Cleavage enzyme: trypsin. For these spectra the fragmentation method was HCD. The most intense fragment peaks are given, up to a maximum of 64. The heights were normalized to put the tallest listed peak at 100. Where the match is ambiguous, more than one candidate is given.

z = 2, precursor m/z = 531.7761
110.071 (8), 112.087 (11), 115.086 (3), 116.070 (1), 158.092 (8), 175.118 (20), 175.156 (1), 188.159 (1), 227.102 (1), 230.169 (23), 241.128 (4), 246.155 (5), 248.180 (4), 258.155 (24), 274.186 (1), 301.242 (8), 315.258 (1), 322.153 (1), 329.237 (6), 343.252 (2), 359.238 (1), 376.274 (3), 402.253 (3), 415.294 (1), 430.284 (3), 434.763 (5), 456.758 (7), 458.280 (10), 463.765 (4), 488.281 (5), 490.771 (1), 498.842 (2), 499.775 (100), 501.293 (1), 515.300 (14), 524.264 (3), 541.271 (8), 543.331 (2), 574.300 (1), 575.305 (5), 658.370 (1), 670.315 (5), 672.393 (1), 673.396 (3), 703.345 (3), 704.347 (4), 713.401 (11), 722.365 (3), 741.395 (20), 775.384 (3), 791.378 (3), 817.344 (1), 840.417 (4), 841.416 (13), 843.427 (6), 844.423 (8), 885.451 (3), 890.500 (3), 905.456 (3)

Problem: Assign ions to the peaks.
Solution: 175.118 -> y1; 322.153 -> y2; 329.237 -> b1; 458.280 -> b2; 515.300 -> b3; 741.395 -> b5; 158.092 -> y1-17; 258.155 -> y2-64; 541.271 -> y5-64; 670.315 -> y6-64; 301.242 -> a1; 430.284 -> a2; 713.401 -> a5; 499.775 -> parent-64^2; 112.087 -> imm. R-17; 230.169 -> tag ion

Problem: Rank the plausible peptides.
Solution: [TMT6plex]-VEGPEM[Oxidation]R
Assignment confidence: 95%

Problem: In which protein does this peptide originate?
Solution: Flagellar associated protein (CHLRE_03g145387v5, A0A2K3DV98), residues 433 to 439.

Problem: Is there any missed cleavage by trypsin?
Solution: The peptide contains none.

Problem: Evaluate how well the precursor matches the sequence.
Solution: The calculated m/z comes out at 531.7762, for an error of -0.2 ppm.

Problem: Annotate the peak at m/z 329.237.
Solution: The peak at m/z 329.237 is the ion b1, which here means the first residue (V), charge 1+.